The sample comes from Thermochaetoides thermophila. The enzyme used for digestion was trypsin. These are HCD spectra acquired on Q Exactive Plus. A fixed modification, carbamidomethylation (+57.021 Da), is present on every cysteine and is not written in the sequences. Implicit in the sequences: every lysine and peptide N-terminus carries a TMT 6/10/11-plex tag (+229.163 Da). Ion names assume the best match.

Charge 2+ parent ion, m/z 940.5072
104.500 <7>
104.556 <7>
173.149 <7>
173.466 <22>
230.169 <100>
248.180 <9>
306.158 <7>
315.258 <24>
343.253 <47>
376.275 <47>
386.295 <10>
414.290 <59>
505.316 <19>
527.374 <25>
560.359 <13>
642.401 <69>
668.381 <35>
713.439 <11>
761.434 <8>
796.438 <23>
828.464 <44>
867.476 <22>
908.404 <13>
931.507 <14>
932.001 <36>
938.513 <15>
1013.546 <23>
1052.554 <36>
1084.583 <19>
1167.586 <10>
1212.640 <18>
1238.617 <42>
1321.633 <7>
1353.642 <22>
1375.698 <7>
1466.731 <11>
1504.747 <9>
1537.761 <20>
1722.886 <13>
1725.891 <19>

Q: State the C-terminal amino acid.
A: K, lysine.

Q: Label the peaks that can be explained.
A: 376.275 y1 | 505.316 y2 | 668.381 y3 | 796.438 y4 | 867.476 y5 | 938.513 y6 | 1052.554 y7 | 1167.586 y8 | 1238.617 y9 | 1353.642 y10 | 1466.731 y11 | 1537.761 y12 | 343.253 b1 | 414.290 b2 | 527.374 b3 | 642.401 b4 | 713.439 b5 | 828.464 b6 | 1013.546 b8 | 1084.583 b9 | 1212.640 b10 | 1375.698 b11 | 1504.747 b12 | 315.258 a1 | 386.295 a2 | 931.507 p-H2O++ | 932.001 p-NH3++ | 230.169 tag ion

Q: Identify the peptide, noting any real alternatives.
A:
1. LAIDADNAAQYEK: very high

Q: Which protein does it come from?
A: vesicle-fusing ATPase (CTHT_0018520, G0S2U5, Chaetomium thermophilum), residues 16 to 28.

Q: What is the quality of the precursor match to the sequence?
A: The theoretical m/z is 940.5119, which gives an error of -5.0 ppm.

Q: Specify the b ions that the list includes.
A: b1, b2, b3, b4, b5, b6, b8, b9, b10, b11 and b12.